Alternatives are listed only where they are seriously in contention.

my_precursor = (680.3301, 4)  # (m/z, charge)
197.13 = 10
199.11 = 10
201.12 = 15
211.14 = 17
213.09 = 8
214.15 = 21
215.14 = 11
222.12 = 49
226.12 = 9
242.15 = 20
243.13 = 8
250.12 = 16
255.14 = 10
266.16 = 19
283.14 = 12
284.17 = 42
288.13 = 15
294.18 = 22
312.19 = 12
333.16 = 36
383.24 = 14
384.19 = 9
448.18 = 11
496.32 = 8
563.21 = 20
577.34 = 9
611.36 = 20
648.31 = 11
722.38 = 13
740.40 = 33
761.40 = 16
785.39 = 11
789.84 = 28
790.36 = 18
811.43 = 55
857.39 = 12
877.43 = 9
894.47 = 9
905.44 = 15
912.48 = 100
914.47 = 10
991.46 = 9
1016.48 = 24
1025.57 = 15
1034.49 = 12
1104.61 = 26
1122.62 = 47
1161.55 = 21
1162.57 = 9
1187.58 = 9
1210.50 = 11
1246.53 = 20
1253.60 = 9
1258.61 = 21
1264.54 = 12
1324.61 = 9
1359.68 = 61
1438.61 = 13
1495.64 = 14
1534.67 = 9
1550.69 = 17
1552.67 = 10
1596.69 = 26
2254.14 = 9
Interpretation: [Carbamidomethyl]-FQDDPDGLHQLDGTPLTAEDIVHK
Conf.: 0.75
Close rivals: other, probability 0.25
Measured neutral mass: 2717.291 Da
Interpreted peaks:
197.13 = 10 int. LT-H2O
199.11 = 10 int. TP
201.12 = 15 ?
211.14 = 17 int. PL
213.09 = 8 int. DP
214.15 = 21 int. QL-CO
215.14 = 11 int. LT
222.12 = 49 ?
226.12 = 9 ?
242.15 = 20 int. QL
243.13 = 8 ?
250.12 = 16 ?
255.14 = 10 ?
266.16 = 19 y2-H2O+
283.14 = 12 ?
284.17 = 42 y2+
288.13 = 15 ?
294.18 = 22 int. TPL-H2O
312.19 = 12 int. TPL
333.16 = 36 b2+
383.24 = 14 y3+
384.19 = 9 ?
448.18 = 11 b3+
496.32 = 8 y4+
563.21 = 20 b4+
577.34 = 9 ?
611.36 = 20 y5+
648.31 = 11 int. PDGLHQ
722.38 = 13 y6-H2O+
740.40 = 33 y6+
761.40 = 16 ?
785.39 = 11 ?
789.84 = 28 b14-H2O++
790.36 = 18 ?
811.43 = 55 y7+
857.39 = 12 ?
877.43 = 9 ?
894.47 = 9 y8-H2O+
905.44 = 15 ?
912.48 = 100 y8+
914.47 = 10 ?
991.46 = 9 ?
1016.48 = 24 ?
1025.57 = 15 y9+
1034.49 = 12 ?
1104.61 = 26 y10-H2O+
1122.62 = 47 y10+
1161.55 = 21 ?
1162.57 = 9 ?
1187.58 = 9 ?
1210.50 = 11 b10+
1246.53 = 20 ?
1253.60 = 9 ?
1258.61 = 21 ?
1264.54 = 12 ?
1324.61 = 9 ?
1359.68 = 61 ?
1438.61 = 13 b12+
1495.64 = 14 b13+
1534.67 = 9 ?
1550.69 = 17 ?
1552.67 = 10 ?
1596.69 = 26 b14+
2254.14 = 9 ?

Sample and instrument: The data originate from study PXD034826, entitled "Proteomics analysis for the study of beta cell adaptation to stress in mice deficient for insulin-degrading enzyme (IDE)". Species: Mus musculus. Experimental condition: strain: NOD; material: pancreatic islets. The protease used was trypsin. Tandem mass spectra were obtained on timsTOF. Fragments with a clear isotope pattern were recalculated as singly charged ions.